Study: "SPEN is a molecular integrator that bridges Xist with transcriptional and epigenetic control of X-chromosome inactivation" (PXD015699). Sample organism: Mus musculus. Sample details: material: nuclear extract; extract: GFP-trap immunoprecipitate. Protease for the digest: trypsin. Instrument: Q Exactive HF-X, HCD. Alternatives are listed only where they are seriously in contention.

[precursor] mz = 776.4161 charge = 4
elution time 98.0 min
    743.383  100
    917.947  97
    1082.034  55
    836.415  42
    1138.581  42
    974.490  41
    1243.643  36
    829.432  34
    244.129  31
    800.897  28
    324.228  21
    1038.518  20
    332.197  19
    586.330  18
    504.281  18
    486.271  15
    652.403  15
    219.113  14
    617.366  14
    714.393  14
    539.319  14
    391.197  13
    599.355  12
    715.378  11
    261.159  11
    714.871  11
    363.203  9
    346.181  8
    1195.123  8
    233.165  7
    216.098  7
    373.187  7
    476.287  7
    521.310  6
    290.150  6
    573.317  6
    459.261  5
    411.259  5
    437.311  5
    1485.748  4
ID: TAAFLLPILSQIYADGPGEALRAMKENGR 99%
PTMs: none; Formula: C138H224N38O41S; Monoisotopic mass: 3101.6332 Da; Precursor mass error: +0.7 ppm; Matched intensity: 95%; Bonds covered: 16 of 28; Protein's organism: Mus musculus; Neutral mass: 3101.635 Da
Labelled peaks:
mz,ion
743.383,y14(2+)
917.947,y17(2+)
1082.034,y20(2+)
836.415,y16(2+)
1138.581,y21(2+)
974.490,y18(2+)
1243.643,y23(2+)
829.432,y23(3+)
244.129,b3
800.897,y15(2+)
324.228,int. LLP
1038.518,y19(2+)
332.197,int. AFL
504.281,b5
486.271,b5-18
652.403,int. PILSQI
219.113,int. AF
617.366,b6
539.319,int. PILSQ
391.197,b4
599.355,b6-18
715.378,y13(2+)+i
261.159,int. FL
714.871,y13(2+)
363.203,a4
346.181,y3
1195.123,y22(2+)
233.165,int. FL-28
216.098,int. SQ
373.187,b4-18
476.287,a5
290.150,int. AAF
573.317,y10(2+)
411.259,int. PILS
437.311,int. LLPI
1485.748,y14